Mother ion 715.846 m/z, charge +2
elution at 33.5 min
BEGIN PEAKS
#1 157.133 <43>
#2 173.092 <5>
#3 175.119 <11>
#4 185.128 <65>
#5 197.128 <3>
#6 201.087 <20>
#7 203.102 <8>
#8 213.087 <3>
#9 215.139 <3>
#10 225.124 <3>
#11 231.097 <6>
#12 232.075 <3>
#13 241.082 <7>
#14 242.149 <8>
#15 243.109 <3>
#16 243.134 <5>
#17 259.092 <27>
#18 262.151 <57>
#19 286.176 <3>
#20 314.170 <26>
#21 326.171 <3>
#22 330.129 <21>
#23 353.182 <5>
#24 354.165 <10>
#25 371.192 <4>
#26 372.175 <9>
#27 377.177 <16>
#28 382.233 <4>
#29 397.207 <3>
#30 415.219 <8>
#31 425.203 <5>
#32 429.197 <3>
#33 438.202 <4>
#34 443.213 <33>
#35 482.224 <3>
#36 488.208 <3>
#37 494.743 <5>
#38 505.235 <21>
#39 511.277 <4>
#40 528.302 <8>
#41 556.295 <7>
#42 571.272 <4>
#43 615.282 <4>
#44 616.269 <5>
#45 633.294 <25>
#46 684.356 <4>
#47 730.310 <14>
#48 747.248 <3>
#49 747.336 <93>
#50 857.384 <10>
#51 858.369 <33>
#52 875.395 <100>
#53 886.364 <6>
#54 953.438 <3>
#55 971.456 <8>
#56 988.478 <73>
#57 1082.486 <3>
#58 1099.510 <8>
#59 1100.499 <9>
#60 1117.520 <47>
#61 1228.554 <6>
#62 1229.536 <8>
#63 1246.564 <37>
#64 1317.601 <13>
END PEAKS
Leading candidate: LAQ[+0.9840]ELQNQQDSR (0.99)
PTMs: deamidation on Q3
Chemical formula: C57H95N19O24
Calculated mass: 1429.6797 Da
Intensity explained: 95%
Bond coverage: 11 of 11
Fragment matches:
157.133,a(2)
173.092,internal-AQ[+0.9840]-CO
175.119,y(1)
185.128,b(2)
201.087,internal-AQ[+0.9840]
215.139,internal-EL-CO
225.124,internal-EL-H2O
231.097,internal-Q[+0.9840]E-CO
241.082,internal-Q[+0.9840]E-H2O
242.149,internal-LQ
243.109,internal-QN
243.134,internal-EL
259.092,internal-Q[+0.9840]E
262.151,y(2)
286.176,a(3)
314.170,b(3)
330.129,internal-AQ[+0.9840]E
353.182,internal-ELQ-H2O
354.165,internal-Q[+0.9840]EL-H2O
371.192,internal-ELQ
372.175,internal-Q[+0.9840]EL
377.177,y(3)
415.219,a(4)
425.203,b(4)-H2O
429.197,y(7)-H2O++
438.202,y(7)++
443.213,b(4)
488.208,y(4)-NH3
494.743,y(8)++
505.235,y(4)
528.302,a(5)
556.295,b(5)
615.282,y(5)-H2O
616.269,y(5)-NH3
633.294,y(5)
684.356,b(6)
730.310,y(6)-NH3
747.336,y(6)
857.384,y(7)-H2O
858.369,y(7)-NH3
875.395,y(7)
971.456,y(8)-NH3
988.478,y(8)
1099.510,y(9)-H2O
1100.499,y(9)-NH3
1117.520,y(9)
1228.554,y(10)-H2O
1229.536,y(10)-NH3
1246.564,y(10)
1317.601,y(11)

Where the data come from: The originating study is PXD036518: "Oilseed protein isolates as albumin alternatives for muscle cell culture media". Recorded for this sample: organism: Brassica napus; material: rapeseed protein isolate; extract: alkaline extraction, acid precipitation, soluble at pH 7.2, ultrafiltration 3 kDa. Digestion: trypsin. Acquisition details: instrument Orbitrap Exploris 480, fragmentation HCD.